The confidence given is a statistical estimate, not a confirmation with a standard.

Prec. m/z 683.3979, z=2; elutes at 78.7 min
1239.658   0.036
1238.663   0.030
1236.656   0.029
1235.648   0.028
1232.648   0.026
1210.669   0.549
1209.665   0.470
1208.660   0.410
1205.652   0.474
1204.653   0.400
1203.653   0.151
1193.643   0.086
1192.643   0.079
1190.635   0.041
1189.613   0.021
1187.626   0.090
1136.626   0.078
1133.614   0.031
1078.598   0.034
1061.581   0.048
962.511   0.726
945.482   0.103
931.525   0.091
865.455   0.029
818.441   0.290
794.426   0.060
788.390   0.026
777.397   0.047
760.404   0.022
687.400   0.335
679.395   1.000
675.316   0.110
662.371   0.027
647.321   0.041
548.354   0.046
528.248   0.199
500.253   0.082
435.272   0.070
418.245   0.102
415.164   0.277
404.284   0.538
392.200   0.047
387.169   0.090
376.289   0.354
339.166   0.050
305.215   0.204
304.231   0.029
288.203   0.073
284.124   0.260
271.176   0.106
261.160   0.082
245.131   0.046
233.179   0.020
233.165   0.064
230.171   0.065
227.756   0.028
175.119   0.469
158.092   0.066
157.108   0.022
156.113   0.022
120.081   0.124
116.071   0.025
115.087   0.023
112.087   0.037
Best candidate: (+304.21)-VPADMIFLR
Probability: 99%
Modifications: a TMTpro tag on the N-terminus
Elemental formula: C57[13C]7H105N13[15N]2O15S
Calculated mass: 1364.7811 Da
Precursor mass error: +0.1 ppm
Intensity explained: 63%
Protein match: Probable phospholipid-transporting ATPase IIA (ATP9A, O75110)
Position in protein: 169-177
Annotation: 679.395 y5 | 962.511 y8 | 404.284 b1 | 175.119 y1 | 376.289 a1 | 687.400 b4 | 818.441 b5 | 415.164 int PADM | 284.124 int PAD | 305.215 whole tag | 528.248 int PADMI | 120.081 imm F | 675.316 int PADMIF | 271.176 y2-NH3 | 945.482 y8-NH3 | 418.245 y3-NH3 | 931.525 b6 | 261.160 int IF | 288.203 y2 | 435.272 y3 | 158.092 y1-NH3 | 233.165 int IF-CO | 794.426 y6 | 777.397 y6-NH3 | 392.200 int MIF | 548.354 y4 | 245.131 int MI | 112.087 imm R-NH3 | 1078.598 b7 | 865.455 y7 | 662.371 y5-NH3 | 157.108 y1-H2O

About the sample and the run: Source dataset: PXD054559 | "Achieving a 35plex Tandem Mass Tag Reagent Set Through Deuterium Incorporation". Sampled organism(s): Homo sapiens. Sample details: material: cells. The proteins had been digested by trypsin. Peptide fragmentation: HCD.